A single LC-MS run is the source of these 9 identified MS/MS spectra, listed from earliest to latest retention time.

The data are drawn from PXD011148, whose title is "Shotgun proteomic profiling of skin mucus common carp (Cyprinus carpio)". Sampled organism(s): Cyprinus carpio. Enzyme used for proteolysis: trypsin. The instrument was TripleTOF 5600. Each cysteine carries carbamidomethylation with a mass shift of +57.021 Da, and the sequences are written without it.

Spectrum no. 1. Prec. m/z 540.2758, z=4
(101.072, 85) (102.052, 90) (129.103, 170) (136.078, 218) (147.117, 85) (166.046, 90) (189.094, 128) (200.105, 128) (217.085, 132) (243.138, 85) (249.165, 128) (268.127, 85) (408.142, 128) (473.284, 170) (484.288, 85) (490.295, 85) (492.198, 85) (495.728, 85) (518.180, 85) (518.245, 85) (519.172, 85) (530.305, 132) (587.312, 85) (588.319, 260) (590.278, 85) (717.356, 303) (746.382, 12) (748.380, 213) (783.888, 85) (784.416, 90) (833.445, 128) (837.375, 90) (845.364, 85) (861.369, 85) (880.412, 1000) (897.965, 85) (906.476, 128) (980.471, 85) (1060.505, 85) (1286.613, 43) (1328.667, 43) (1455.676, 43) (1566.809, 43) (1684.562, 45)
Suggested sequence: YLSEVASGESKTTTVDKSQK (confidence 90%)
Precursor mass error: -2.8 ppm; Measured neutral mass: 2157.074 Da
Peaks accounted for: y4 at 490.295, y8 at 906.476, y14^2 at 748.380, y15 +A at 1566.809, y15^2 at 783.888, y16^2 +V at 833.445, y17^2 +E at 897.965, y1-H2O at 129.103, y5-H2O at 587.312, a2 at 249.165, imm(Q) at 101.072, imm(Y) at 136.078

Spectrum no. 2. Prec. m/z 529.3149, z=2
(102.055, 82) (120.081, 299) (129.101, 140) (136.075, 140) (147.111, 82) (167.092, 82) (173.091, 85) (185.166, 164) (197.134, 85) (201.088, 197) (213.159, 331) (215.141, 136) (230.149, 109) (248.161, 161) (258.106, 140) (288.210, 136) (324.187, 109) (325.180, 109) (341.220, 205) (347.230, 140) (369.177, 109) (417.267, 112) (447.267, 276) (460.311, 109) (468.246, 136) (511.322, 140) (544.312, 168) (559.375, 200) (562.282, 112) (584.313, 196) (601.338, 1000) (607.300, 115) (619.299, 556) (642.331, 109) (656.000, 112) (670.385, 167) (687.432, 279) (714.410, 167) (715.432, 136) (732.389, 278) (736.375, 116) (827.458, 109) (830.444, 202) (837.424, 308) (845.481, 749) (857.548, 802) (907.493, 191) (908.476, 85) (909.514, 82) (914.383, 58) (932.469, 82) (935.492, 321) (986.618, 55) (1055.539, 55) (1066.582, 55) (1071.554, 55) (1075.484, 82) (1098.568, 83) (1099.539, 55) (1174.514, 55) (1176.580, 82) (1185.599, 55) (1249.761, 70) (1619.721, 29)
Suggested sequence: AEGLQVLVTK (confidence 99%)
Precursor mass error: -2.5 ppm; Measured neutral mass: 1056.615 Da
Peaks accounted for: y1 +K at 147.111, y2 +T at 248.161, y3 +V at 347.230, y4 +L at 460.311, y5 +V at 559.375, y6 +Q at 687.432, y8 +GL at 857.548, b2 +AE at 201.088, b3 +G at 258.106, y1-H2O at 129.101, y2-H2O at 230.149, a2 at 173.091, imm(E) at 102.055

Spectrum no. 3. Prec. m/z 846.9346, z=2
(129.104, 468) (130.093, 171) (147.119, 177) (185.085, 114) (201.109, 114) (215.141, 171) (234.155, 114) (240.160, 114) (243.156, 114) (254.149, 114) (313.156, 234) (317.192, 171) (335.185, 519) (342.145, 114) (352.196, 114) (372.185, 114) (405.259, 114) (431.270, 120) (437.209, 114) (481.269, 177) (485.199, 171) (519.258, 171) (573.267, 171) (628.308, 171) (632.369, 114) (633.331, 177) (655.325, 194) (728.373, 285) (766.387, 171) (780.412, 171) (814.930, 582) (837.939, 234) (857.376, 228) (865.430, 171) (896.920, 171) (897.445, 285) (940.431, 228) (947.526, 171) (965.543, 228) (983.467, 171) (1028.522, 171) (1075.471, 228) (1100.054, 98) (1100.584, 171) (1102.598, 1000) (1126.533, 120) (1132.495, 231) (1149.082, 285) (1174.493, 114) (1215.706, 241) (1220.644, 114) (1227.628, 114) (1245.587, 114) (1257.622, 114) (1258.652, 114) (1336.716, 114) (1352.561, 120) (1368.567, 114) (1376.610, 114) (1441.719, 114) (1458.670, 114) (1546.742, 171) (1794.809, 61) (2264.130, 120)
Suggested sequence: AGTM[Oxidation]TIHEFAGLITSK (confidence 90%)
Precursor mass error: -0.4 ppm; Measured neutral mass: 1691.855 Da
Peaks accounted for: y3 +TSK at 335.185, y9 at 965.543, y10 +H at 1102.598, b8 at 857.376, b10 +FA at 1075.471, b11 +G at 1132.495, b12 +L at 1245.587, b15 +ITS at 1546.742, y9-H2O at 947.526, b6-H2O at 573.267, b14-H2O at 1441.719, precursor-CH4SO^2 at 814.930, precursor-H2O^2 at 837.939, int. TIH at 352.196

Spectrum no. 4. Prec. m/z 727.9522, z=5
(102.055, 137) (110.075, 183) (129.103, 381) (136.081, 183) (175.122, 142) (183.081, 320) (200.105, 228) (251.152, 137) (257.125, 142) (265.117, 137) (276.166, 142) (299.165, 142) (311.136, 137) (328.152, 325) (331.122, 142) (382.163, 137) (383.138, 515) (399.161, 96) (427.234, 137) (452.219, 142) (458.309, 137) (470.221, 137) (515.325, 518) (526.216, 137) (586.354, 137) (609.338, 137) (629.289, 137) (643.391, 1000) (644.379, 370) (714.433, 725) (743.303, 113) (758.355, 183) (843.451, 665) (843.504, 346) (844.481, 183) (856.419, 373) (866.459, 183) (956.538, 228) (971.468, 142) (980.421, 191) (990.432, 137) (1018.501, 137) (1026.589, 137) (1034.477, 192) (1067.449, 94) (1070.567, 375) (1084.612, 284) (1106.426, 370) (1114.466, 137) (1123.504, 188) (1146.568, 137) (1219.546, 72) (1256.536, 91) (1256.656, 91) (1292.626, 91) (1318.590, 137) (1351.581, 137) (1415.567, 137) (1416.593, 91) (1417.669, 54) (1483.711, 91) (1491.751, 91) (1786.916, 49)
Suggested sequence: AQQVNEGYEHLIHM[Oxidation]LGHSQDTM[Oxidation]QLEAGAGVAIR (confidence 90%)
Precursor mass error: -0.3 ppm; Measured neutral mass: 3634.725 Da
Peaks accounted for: y1 +R at 175.122, y4 +VAI at 458.309, y5 +G at 515.325, y7 +GA at 643.391, y8 +A at 714.433, y10 +LE at 956.538, y11 +Q at 1084.612, y27^2 at 1483.711, b2 +AQ at 200.105, b4 +QV at 427.234, b3-NH3 at 311.136, int. AGAG at 257.125, imm(E) at 102.055

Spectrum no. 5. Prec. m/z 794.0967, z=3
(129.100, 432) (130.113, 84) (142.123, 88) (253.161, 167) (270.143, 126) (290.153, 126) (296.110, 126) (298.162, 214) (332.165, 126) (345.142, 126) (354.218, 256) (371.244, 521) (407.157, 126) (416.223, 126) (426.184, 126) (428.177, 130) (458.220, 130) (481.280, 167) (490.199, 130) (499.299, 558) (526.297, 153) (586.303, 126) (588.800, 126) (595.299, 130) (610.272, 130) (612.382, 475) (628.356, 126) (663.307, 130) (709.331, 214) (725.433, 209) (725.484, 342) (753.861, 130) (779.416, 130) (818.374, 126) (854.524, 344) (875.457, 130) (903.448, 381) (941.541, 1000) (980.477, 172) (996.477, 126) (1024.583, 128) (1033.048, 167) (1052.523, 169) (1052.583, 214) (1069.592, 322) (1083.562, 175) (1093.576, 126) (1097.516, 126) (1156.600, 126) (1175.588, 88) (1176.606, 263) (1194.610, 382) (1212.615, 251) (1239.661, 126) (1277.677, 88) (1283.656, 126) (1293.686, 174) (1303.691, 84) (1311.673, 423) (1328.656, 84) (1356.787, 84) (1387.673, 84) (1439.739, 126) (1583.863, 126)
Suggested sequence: ITTLGSSHGGLSTVQSEILQPVR (confidence 90%)
Precursor mass error: -3.2 ppm; From protein: Uncharacterized protein lgals4 isoform X3 (lgals4, A0A9R0BDJ3); Taxon: Cyprinus carpio; Measured neutral mass: 2379.268 Da
Peaks accounted for: y3 +PVR at 371.244, y4 +Q at 499.299, y5 +L at 612.382, y7 +EI at 854.524, y8 +S at 941.541, y9 +Q at 1069.592, y15 at 1583.863, y20^2 at 1033.048, y21^2 +T at 1083.562, b13 at 1212.615, b14 +V at 1311.673, b15 +Q at 1439.739, y3-NH3 at 354.218, y9-NH3 at 1052.583, y9-H2O^2 at 526.297, b8-H2O at 779.416, b12-H2O at 1093.576, b13-H2O at 1194.610, b14-H2O at 1293.686, int. QSEI at 458.220

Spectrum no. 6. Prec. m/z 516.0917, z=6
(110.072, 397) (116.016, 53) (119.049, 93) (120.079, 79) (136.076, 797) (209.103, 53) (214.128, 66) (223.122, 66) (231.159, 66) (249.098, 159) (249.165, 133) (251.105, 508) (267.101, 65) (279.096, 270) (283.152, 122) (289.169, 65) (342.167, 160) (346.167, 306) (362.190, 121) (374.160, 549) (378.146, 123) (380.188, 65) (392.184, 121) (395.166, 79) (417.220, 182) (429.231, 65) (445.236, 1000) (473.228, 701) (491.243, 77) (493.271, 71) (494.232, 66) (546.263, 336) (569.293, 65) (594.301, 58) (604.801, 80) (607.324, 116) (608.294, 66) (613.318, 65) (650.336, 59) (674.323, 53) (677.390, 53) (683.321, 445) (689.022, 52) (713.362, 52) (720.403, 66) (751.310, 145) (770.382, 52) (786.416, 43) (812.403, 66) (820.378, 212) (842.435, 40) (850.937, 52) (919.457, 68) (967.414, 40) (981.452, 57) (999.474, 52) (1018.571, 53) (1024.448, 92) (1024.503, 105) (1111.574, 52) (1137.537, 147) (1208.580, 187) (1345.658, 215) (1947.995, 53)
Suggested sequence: RGCVYDYIVQHELLHALGFHHEQNR (confidence 99%)
Precursor mass error: +2.3 ppm; Measured neutral mass: 3090.507 Da
Peaks accounted for: y3 +QNR at 417.220, y4 +E at 546.263, y5 +H at 683.321, y5^2 at 342.167, y6 +H at 820.378, y9 +LGF at 1137.537, y10 +A at 1208.580, y10^2 at 604.801, y11 +H at 1345.658, y13^2 +LL at 786.416, y14^2 +E at 850.937, y15^2 +H at 919.457, y15^3 at 613.318, y17^3 +VQ at 689.022, b2 +RG at 214.128, b3 +C at 374.160, b4 +V at 473.228, b6 +YD at 751.310, y14-NH3^2 at 842.435, y16-H2O at 1947.995, y17-NH3^2 at 1024.503, a3 at 346.167, a4 at 445.236, int. HA at 209.103, int. YD at 279.096, int. DYI at 392.184, int. QHE at 395.166, int. VQHE at 494.232, imm(H) at 110.072, imm(F) at 120.079, imm(Y) at 136.076

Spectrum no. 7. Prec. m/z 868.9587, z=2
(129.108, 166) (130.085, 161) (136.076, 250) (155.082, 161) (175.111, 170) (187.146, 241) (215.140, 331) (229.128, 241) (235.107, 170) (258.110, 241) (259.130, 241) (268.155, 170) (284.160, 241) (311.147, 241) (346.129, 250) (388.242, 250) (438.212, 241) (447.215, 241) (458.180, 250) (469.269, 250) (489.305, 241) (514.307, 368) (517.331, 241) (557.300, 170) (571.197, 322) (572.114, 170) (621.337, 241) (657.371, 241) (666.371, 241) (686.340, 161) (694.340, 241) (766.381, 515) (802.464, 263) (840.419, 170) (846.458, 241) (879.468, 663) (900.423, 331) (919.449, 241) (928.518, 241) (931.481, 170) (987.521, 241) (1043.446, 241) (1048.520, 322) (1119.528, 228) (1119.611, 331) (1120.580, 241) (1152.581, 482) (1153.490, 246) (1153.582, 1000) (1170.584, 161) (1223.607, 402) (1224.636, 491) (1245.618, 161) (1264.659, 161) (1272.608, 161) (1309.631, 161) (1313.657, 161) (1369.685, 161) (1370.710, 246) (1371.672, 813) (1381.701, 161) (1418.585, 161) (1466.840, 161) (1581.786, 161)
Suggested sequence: VGPLFACLISTQFQR (confidence 90%)
Precursor mass error: -2.9 ppm; Measured neutral mass: 1735.903 Da
Peaks accounted for: y6 at 766.381, y7 +I at 879.468, y9 +CL at 1152.581, y10 +A at 1223.607, y11 +F at 1370.710, b5 at 514.307

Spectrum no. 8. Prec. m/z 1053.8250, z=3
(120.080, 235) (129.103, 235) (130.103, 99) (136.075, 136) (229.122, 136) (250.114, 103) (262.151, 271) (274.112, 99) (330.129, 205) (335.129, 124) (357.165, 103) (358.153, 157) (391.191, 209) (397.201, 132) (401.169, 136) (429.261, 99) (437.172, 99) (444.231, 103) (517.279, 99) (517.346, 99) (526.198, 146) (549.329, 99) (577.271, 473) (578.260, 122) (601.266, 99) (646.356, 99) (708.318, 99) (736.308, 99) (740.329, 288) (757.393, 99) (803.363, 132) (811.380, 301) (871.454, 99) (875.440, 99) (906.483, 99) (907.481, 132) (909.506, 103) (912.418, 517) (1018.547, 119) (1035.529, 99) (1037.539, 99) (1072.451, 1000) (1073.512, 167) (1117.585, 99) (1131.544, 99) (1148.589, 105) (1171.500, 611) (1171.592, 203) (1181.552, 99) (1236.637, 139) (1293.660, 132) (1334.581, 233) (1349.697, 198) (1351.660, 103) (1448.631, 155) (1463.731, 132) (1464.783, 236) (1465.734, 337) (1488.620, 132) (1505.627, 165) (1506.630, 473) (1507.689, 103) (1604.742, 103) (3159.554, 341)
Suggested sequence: IFKQEGLDGFEGFSVGNYVCTAYWESR (confidence 99%)
Precursor mass error: +2.8 ppm; Measured neutral mass: 3158.453 Da
Peaks accounted for: y2 +SR at 262.151, y3 +E at 391.191, y4 +W at 577.271, y5 +Y at 740.329, y6 +A at 811.380, y7 +T at 912.418, y8 +C at 1072.451, y9 +V at 1171.500, y10 +Y at 1334.581, y11 +N at 1448.631, y12 +G at 1505.627, y13 +V at 1604.742, b5 at 646.356, y12-NH3 at 1488.620, b10-H2O at 1117.585, imm(F) at 120.080, imm(Y) at 136.075

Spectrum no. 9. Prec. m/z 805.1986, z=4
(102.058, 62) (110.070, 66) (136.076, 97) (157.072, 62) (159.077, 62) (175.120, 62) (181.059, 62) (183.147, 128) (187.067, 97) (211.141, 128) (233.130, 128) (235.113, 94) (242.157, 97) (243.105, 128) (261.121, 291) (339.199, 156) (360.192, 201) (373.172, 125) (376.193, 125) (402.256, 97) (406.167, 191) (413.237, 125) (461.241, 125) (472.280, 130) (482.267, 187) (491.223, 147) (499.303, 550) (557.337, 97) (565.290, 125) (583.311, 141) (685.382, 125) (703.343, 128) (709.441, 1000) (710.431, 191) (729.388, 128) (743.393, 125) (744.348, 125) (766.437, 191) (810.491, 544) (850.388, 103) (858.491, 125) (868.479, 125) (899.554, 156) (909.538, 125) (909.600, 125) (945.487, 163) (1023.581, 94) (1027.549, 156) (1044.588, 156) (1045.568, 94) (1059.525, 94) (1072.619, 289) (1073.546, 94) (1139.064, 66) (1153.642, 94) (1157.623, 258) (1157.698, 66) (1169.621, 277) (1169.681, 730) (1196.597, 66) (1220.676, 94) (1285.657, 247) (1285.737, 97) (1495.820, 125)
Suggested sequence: GELSTIKSEVLQPIQNPTLPYVTPIPGGLR (confidence 90%)
Precursor mass error: -3.3 ppm; From protein: Uncharacterized protein lgals4 isoform X3 (lgals4, A0A9R0BDJ3); Taxon: Cyprinus carpio; Measured neutral mass: 3216.765 Da
Peaks accounted for: y1 +R at 175.120, y5 at 499.303, y7 +PI at 709.441, y8 +T at 810.491, y9 +V at 909.538, y10 +Y at 1072.619, y11 +P at 1169.681, b9 at 945.487, b11 +VL at 1157.623, b14 +QPI at 1495.820, y5-NH3 at 482.267, b6-H2O at 583.311, b10-NH3 at 1027.549, a2 at 159.077, int. PYV at 360.192, int. PYVT at 461.241, imm(Y) at 136.076